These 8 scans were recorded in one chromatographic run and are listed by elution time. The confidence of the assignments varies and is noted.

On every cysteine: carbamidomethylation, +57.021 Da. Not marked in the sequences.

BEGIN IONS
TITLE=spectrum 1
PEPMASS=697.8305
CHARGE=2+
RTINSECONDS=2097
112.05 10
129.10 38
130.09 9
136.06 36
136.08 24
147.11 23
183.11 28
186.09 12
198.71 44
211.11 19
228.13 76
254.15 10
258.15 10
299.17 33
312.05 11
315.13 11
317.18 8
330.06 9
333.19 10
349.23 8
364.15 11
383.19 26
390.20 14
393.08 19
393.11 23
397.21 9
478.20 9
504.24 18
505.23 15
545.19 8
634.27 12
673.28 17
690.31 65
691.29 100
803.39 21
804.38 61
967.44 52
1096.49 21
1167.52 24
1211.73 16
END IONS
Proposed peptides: {"LNAEYIGEDN(deam)QK": "55%", "LNAEYIGEDNQ(deam)K": "40%"}
Positional isomers that this scan does not fully resolve.
Ion assignments (top candidate):
mz,ion
147.11,y1
390.20,y3
505.23,y4
634.27,y5
691.29,y6
804.38,y7
967.44,y8
1096.49,y9
1167.52,y10
228.13,b2
299.17,b3
129.10,y1-H2O
130.09,y1-NH3
258.15,y2-NH3
673.28,y6-H2O
211.11,b2-NH3
186.09,internal NA
315.13,internal NAE
364.15,internal AEY
478.20,internal NAEY
136.08,Y immonium

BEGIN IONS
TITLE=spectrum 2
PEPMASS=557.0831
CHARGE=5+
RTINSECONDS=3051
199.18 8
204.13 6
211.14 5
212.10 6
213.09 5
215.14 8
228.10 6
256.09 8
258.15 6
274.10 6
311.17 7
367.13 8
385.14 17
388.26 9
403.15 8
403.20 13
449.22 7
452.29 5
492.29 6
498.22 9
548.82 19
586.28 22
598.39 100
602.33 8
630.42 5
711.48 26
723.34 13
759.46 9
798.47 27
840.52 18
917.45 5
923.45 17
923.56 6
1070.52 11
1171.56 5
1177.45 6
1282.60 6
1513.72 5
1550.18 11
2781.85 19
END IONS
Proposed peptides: {"ALPAFSPNGDGIKDVQTFSLHHNMGK": "90%"}
Elemental formula: C123H189N35O37S
Calculated mass: 2780.3704 Da
Share of listed intensity explained: 19%
Ion assignments:
mz,ion
204.13,y2
449.22,y4
586.28,y5
723.34,y6
923.45,y8
1070.52,y9
1171.56,y10
1513.72,y13
1282.60,y11-NH3

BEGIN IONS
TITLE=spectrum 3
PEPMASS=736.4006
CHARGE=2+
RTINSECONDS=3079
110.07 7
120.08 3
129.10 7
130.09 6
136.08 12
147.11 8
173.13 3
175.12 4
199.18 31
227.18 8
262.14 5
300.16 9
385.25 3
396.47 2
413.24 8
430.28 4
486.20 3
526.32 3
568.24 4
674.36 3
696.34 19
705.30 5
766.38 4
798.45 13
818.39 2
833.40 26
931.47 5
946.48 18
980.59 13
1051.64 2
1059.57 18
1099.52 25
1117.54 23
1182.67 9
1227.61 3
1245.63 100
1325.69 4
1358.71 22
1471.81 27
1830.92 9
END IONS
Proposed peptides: {"IIGELIHPIAMDK plus a sodium ion in place of a proton (+21.982 Da), site not determined": "90%"}
Ion assignments:
mz,ion
147.11,y1
486.20,y4
696.34,y6
833.40,y7
946.48,y8
1059.57,y9
1245.63,y11
1358.71,y12
227.18,b2
413.24,b4
526.32,b5
1325.69,b12
129.10,y1-H2O
130.09,y1-NH3
1227.61,y11-H2O
199.18,a2
385.25,a4
300.16,internal IGE
110.07,H immonium

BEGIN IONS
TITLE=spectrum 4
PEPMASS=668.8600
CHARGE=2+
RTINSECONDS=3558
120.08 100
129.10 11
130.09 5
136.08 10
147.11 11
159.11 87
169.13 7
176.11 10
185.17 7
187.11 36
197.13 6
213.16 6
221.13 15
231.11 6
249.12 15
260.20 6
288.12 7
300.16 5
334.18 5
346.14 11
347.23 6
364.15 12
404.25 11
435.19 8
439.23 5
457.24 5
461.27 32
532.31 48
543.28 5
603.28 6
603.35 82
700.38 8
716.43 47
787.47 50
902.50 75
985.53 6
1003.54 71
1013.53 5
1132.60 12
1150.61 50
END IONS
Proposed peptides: {"SVFTDALAAGGSIK": "99%"}
Elemental formula: C59H97N15O20
Calculated mass: 1335.7034 Da
Share of listed intensity explained: 92%
Source protein: Aspartate--tRNA ligase (aspS, A0A0B7GXJ0)
Ion assignments:
mz,ion
147.11,y1
260.20,y2
347.23,y3
404.25,y4
461.27,y5
532.31,y6
603.35,y7
716.43,y8
787.47,y9
902.50,y10
1003.54,y11
1150.61,y12
187.11,b2
334.18,b3
129.10,y1-H2O
130.09,y1-NH3
985.53,y11-H2O
1132.60,y12-H2O
603.28,b6-H2O
159.11,a2
221.13,internal FT-CO
231.11,internal FT-H2O
249.12,internal FT
288.12,internal TDA
300.16,internal DAL
346.14,internal FTD-H2O
364.15,internal FTD
435.19,internal FTDA
120.08,F immonium

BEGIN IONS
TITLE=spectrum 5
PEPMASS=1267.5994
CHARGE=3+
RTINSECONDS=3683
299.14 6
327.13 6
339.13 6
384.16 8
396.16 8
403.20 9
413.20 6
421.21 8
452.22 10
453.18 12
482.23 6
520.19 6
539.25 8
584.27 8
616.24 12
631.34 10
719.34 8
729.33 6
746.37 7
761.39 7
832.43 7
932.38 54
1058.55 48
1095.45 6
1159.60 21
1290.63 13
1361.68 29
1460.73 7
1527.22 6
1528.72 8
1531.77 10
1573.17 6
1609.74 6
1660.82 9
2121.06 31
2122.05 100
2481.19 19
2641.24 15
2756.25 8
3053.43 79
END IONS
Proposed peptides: {"YGLSYYPSLDCPFDPNLHEAVAMTPSKDVQEQK as its M+1 isotope": "99%"}
Elemental formula: C169H251N41O55S2
Calculated mass: 3798.7546 Da
Share of listed intensity explained: 68%
Source protein: Protein GrpE (grpE, A0A0B7GTD2)
Ion assignments:
mz,ion
631.34,y5
746.37,y6
1058.55,y9
1159.60,y10
1290.63,y11
1361.68,y12
1460.73,y13
1531.77,y14
1660.82,y15
2122.05,y19
2481.19,y22
2641.24,y23
2756.25,y24
3053.43,y27
1527.22,y27++
421.21,b4
584.27,b5
403.20,b4-H2O
729.33,b6-H2O
299.14,internal YY-CO
327.13,internal YY
413.20,internal PSLD
520.19,internal DCPF

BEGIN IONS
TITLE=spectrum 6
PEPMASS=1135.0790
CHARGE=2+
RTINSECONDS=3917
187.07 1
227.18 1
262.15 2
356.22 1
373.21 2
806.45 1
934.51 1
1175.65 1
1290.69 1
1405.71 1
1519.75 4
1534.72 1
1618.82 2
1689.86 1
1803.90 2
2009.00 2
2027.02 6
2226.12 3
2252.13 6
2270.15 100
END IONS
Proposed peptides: {"LEYTVIGVNVAAENLQAAESR plus a sodium ion in place of a proton (+21.982 Da), site not determined": "35%"}
Ion assignments:
mz,ion
262.15,y2

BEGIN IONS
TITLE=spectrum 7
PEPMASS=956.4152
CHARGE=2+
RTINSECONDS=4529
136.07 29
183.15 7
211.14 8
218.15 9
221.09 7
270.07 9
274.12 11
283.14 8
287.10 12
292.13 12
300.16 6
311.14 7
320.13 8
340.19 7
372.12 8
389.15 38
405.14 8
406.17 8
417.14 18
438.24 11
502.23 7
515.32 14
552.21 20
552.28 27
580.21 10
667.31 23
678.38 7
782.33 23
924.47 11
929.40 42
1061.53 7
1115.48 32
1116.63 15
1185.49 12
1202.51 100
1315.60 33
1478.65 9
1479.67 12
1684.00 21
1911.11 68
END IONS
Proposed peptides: {"NN(deam)GFYISWFDDNGYAK": "98%"}
Elemental formula: C89H114N20O28
Calculated mass: 1910.8111 Da
Share of listed intensity explained: 65%
Source protein: BMP family ABC transporter substrate-binding protein (tpn, A0A0B7GZX0)
Ion assignments:
mz,ion
218.15,y2
438.24,y4
552.28,y5
667.31,y6
782.33,y7
929.40,y8
1115.48,y9
1202.51,y10
1315.60,y11
1478.65,y12
287.10,b3
1185.49,y10-NH3
270.07,b3-NH3
417.14,b4-NH3
580.21,b5-NH3
221.09,internal GY
274.12,internal SW
283.14,internal FY-CO
292.13,internal GYA
311.14,internal FY
320.13,internal N(deam)GF
406.17,internal NGYA
136.07,Y immonium
1479.67,y12 isotope

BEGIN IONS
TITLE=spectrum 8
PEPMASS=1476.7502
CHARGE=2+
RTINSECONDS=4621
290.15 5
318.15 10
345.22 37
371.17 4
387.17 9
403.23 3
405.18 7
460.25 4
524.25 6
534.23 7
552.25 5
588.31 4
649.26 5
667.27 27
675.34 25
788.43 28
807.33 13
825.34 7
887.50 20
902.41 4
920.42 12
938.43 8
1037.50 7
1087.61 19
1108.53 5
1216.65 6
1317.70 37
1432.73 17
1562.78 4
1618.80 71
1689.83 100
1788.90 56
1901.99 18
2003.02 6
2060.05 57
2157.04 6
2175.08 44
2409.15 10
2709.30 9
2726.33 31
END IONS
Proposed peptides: {"ILPGYSFN(deam)GTIVAGEDTESLVLSQDGIR": "99%"}
Elemental formula: C130H206N32O46
Calculated mass: 2951.4764 Da
Share of listed intensity explained: 85%
Source protein: Efflux RND transporter periplasmic adaptor subunit (FUT82_12195, A0A0B7GRZ7)
Ion assignments:
mz,ion
345.22,y3
460.25,y4
588.31,y5
675.34,y6
788.43,y7
887.50,y8
1087.61,y10
1216.65,y11
1317.70,y12
1432.73,y13
1618.80,y15
1689.83,y16
1788.90,y17
1901.99,y18
2003.02,y19
2060.05,y20
2175.08,y21
2726.33,y26
2709.30,y26-NH3
318.15,internal PGY
405.18,internal PGYS
552.25,internal PGYSF
667.27,internal PGYSFN(deam)

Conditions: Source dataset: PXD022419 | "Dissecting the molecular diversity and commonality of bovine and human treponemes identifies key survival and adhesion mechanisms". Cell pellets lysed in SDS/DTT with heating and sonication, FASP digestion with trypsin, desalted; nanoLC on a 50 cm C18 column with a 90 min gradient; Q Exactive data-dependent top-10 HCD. Peptides were produced with trypsin as the protease. Run on Q Exactive.